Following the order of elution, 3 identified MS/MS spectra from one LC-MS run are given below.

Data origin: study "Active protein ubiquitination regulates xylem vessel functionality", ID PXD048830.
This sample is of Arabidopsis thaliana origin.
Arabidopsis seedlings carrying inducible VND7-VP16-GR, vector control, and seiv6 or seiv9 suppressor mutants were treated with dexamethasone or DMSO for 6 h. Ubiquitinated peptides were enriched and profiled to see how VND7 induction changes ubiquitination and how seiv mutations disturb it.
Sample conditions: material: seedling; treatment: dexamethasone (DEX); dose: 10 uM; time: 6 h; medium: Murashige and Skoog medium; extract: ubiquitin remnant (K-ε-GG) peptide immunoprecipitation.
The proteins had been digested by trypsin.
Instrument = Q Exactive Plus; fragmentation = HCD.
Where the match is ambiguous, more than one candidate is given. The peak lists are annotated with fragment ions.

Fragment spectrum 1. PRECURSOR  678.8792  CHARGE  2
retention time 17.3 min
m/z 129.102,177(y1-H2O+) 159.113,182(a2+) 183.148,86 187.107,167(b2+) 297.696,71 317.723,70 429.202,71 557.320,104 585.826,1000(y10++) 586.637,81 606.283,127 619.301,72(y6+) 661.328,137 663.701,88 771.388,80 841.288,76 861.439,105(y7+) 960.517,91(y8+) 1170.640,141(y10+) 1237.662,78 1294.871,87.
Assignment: SVPIVK[GG]GGEQTK
P(correct): 0.90
Mods: a diglycine remnant of ubiquitin on K6

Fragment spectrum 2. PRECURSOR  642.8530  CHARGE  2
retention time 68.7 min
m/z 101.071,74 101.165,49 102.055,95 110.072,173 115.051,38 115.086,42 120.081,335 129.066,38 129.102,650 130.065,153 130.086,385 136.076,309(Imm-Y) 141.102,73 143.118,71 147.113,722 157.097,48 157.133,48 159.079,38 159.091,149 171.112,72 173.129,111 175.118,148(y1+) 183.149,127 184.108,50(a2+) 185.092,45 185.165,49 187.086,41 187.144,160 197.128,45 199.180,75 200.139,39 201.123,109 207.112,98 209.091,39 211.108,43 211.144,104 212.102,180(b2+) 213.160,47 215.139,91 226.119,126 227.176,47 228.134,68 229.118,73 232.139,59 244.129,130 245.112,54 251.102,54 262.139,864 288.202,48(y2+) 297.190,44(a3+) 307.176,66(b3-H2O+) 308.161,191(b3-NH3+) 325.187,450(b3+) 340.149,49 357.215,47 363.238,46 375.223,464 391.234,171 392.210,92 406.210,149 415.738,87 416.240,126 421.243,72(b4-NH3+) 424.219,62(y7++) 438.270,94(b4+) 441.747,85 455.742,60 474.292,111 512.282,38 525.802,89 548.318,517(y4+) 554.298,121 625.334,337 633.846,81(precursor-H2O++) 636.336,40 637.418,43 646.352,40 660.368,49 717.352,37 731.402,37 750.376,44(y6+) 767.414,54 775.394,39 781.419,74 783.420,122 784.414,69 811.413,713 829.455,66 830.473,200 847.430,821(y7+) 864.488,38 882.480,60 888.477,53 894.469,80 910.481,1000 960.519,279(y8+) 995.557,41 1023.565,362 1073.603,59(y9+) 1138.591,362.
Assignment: NPILPSDPYLR
P(correct): 0.90
Mods: none

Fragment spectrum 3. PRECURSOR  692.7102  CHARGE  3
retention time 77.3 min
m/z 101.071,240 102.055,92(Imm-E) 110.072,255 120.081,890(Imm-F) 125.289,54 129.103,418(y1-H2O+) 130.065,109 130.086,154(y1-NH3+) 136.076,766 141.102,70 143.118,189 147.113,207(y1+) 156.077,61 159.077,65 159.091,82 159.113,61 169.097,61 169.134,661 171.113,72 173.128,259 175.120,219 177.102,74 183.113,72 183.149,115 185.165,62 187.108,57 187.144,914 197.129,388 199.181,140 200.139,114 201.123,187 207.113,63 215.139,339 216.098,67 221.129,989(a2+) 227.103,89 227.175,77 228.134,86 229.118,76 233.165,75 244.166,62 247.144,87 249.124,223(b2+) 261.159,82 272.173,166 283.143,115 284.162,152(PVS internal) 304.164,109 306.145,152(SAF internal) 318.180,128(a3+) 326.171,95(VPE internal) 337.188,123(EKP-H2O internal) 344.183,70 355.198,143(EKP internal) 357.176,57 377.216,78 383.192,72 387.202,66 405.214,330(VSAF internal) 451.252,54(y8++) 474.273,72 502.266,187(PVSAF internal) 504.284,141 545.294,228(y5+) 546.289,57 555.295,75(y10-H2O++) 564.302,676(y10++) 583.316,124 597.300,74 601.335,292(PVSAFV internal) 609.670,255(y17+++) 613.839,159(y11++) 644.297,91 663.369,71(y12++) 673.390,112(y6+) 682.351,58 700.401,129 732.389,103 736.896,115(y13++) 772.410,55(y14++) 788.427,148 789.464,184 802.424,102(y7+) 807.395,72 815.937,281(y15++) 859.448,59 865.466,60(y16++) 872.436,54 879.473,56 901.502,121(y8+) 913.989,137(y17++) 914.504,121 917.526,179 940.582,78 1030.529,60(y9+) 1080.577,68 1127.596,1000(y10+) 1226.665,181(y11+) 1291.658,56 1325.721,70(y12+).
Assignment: TFPVSAFVVPEVEKPATEK as its M+1 isotope
P(correct): 0.90
Mods: none